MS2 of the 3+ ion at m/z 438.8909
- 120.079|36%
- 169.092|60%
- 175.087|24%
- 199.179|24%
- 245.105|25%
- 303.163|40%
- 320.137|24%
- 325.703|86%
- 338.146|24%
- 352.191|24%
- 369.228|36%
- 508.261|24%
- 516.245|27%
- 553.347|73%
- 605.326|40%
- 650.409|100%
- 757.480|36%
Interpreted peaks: 605.326 = y4; 303.163 = y4++; 508.261 = b5; 120.079 = Imm-F
Ranking:
* VEAHATTPFWR (low, 60%)
Neutral mass: 1313.651 Da

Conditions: The proteins underwent trypsin digestion. MS/MS acquired on TripleTOF 5600.